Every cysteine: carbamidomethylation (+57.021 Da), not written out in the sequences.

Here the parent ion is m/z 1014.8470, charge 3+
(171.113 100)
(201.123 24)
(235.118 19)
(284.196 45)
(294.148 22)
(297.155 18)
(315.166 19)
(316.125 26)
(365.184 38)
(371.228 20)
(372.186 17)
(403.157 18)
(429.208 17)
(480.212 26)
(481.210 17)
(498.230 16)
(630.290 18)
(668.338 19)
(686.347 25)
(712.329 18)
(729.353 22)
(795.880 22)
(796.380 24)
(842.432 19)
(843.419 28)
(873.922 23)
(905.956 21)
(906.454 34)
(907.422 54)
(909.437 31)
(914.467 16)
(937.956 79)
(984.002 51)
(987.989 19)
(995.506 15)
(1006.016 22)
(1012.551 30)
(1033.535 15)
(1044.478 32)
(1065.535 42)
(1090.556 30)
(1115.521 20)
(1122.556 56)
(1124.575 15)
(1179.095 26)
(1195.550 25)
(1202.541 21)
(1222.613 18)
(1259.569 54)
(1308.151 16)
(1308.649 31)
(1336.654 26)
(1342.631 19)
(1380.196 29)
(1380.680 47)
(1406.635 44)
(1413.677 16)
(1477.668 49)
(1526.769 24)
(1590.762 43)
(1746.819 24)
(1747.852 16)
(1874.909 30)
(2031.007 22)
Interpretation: AVISGGNSLNVGVGAGVLAFGSAHGGALEDAM(ox)K [very high]
PTMs: oxidation on M32; Elemental formula: C130H212N38O44S; Monoisotopic mass: 3041.5240 Da; Precursor mass error: -1.6 ppm; Share of listed intensity explained: 80%; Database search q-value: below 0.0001; Precursor neutral mass: 3041.519 Da; Order taken from the database: A1-V2, G6-N7, G12-V13, G16-V17, G25-E29, M32-K33
Ion assignments:
b2: 171.11
internal IS: 201.12
b3: 284.20
y2: 294.15
internal NSL-H2O: 297.16
internal NSL: 315.17
internal SGGN: 316.13
y3: 365.18
b4: 371.23
internal GNSL: 372.19
internal NSLN: 429.21
y4: 480.21
y13 2+: 630.29
b8-H2O: 668.34
b8: 686.35
y16 2+: 795.88
y16 2+ isotope: 796.38
y9-CH4SO: 843.42
y18 2+: 873.92
y20-CH4SO 2+: 905.96
y20-CH4SO 2+ isotope: 906.45
y9: 907.42
y19 2+: 909.44
y20 2+: 937.96
b11-NH3: 995.51
b11: 1012.55
y23-CH4SO 2+: 1033.54
y10: 1044.48
y23 2+: 1065.54
y24-CH4SO 2+: 1090.56
y11: 1115.52
y24 2+: 1122.56
y25 2+: 1179.10
y12: 1202.54
y26 2+: 1222.61
y13: 1259.57
y28 2+: 1308.15
y28 2+ isotope: 1308.65
y29 2+: 1336.65
y14-CH4SO: 1342.63
y30 2+: 1380.20
y14: 1406.64
y15-CH4SO: 1413.68
y15: 1477.67
y16: 1590.76
y18: 1746.82
y20: 1874.91
y22: 2031.01

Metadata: Sample source (organism): Aquifex aeolicus. Experimental condition: strain: VF5; material: cells; medium: SME mineral medium with thiosulfate under H2/CO2; time: late exponential phase; extract: total protein extract (5% SDS), S-Trap digestion. Digestion was done with trypsin. Recorded with HCD fragmentation (instrument: Q Exactive).